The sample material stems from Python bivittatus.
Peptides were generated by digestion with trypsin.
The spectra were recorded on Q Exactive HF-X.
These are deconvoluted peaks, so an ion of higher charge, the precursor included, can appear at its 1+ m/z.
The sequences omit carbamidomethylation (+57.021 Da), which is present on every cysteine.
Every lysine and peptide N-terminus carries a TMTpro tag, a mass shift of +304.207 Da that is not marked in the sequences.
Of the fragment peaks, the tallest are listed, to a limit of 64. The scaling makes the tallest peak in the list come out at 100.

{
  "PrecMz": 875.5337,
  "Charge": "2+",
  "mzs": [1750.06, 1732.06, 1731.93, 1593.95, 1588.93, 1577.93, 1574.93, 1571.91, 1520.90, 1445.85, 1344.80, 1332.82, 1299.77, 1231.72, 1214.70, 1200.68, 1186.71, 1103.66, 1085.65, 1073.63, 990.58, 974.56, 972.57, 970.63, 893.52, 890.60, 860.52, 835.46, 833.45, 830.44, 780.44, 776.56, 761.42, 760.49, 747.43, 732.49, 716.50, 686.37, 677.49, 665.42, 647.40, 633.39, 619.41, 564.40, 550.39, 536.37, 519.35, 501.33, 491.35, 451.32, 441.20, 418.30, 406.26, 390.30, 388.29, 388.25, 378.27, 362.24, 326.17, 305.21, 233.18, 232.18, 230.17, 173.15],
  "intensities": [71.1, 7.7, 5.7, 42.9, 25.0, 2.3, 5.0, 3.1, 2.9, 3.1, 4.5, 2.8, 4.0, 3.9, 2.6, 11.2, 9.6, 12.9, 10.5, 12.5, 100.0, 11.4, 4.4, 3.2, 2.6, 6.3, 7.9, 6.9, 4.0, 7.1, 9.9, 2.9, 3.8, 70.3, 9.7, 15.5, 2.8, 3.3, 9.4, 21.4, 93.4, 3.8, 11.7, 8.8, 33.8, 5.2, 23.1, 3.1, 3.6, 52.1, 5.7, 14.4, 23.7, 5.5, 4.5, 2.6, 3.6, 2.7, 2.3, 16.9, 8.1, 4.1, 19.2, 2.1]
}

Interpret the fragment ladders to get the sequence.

For precursor m/z 875.5337 and charge 2+: neutral mass 1749.053 Da.

y-ion series, C-terminus onward, starting at 19.018 (water plus a proton):
y1 451.32: +432.30 = K(+304.21)
y2 550.39: +99.07 = V
y3 665.42: +115.03 = D
y4 780.44: +115.02 = D
y5 893.52: +113.08 = L/I
y6 990.58: +97.06 = P
y7 1103.66: +113.08 = L/I
y8 1231.72: +128.06 = Q
y9 1344.80: +113.08 = L/I
Subtract the last y ion from the whole peptide (MH+): 405.26 = T with the terminal +304.21

With a proton (1.007) as the starting point, the b ladder from the N-terminus reads:
b1 406.26: +405.25 = T with the terminal +304.21
b2 519.35: +113.09 = L/I
b3 647.40: +128.05 = Q
b4 760.49: +113.09 = L/I
b6 970.63: +210.14 = a gap, perhaps L/I + P
b7 1085.65: +115.02 = D
b8 1200.68: +115.03 = D
Interval from the last b ion to the full peptide (MH+ less H2O): 531.37 = a gap, perhaps K(+304.21) + V

The peptide TLQIPLDDVK is the match, with a theoretical mass of 1749.053 Da. These steps cannot tell L from I.

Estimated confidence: 99%
Identified fragments: 305.21 -> whole tag; 326.17 -> int. PLD; 378.27 -> a1; 406.26 -> b1; 441.20 -> int. PLDD; 451.32 -> y1; 491.35 -> a2; 501.33 -> b2-H2O; 519.35 -> b2; 550.39 -> y2; 619.41 -> a3; 647.40 -> b3; 665.42 -> y3; 732.49 -> a4; 760.49 -> b4; 780.44 -> y4; 893.52 -> y5; 970.63 -> b6; 972.57 -> y6-H2O; 990.58 -> y6; 1085.65 -> b7; 1103.66 -> y7; 1200.68 -> b8; 1214.70 -> y8-NH3; 1231.72 -> y8; 1344.80 -> y9; 1750.06 -> precursor